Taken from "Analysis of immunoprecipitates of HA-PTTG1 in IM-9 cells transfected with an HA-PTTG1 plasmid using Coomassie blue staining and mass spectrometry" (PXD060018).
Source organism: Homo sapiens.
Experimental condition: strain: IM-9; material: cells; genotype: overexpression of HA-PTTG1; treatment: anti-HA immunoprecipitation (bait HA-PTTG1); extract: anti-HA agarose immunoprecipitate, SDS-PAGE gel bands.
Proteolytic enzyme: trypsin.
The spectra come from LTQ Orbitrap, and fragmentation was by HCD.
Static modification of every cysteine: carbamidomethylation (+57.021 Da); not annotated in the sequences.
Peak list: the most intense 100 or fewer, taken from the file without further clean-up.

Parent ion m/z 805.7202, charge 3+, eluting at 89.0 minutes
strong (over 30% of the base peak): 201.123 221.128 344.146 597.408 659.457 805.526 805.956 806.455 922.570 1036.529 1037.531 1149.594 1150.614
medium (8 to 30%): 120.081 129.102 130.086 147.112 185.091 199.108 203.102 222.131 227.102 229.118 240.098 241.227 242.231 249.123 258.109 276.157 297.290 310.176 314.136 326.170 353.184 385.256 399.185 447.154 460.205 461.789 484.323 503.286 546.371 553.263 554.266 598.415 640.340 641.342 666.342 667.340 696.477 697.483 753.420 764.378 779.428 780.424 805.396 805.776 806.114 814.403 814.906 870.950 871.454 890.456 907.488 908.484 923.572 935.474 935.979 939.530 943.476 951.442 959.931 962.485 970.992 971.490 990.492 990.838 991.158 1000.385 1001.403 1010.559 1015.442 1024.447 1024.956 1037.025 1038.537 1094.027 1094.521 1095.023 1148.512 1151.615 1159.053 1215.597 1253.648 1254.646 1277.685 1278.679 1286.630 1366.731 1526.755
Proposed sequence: VEDMAELTCLNEASVLHNLKE (0.99)
PTMs: only the fixed ones | Monoisotopic mass: 2414.1458 Da | Explained intensity: 27% | Backbone bonds with an ion: 15 of 20 | Protein match: Myosin-9 (MYH9, P35579) | Species: Homo sapiens | Measured neutral mass: 2414.139 Da | Specificity: one end was not made by the enzyme
Interpreted peaks:
ion	m/z
a(2)	201.123
b(2)	229.118
y(2)	276.157
b(3)	344.146
int EDMA	447.154
y(4)	503.286
y(5)	640.340
y(5) 13C	641.342
y(6)	753.420
y(14)²⁺	814.403
y(14)²⁺ 13C	814.906
y(15)²⁺	870.950
y(15)²⁺ 13C	871.454
y(16)²⁺	935.474
y(16)²⁺ 13C	935.979
y(8)	939.530
y(17)-NH3²⁺	962.485
y(17)²⁺	970.992
y(17)²⁺ 13C	971.490
y(9)	1010.559
y(18)²⁺	1036.529
y(18)²⁺ 13C	1037.025
y(19)²⁺	1094.027
y(19)²⁺ 13C	1094.521
y(19)²⁺ 13C2	1095.023
y(11)	1253.648
y(11) 13C	1254.646
y(12)	1366.731
y(13)	1526.755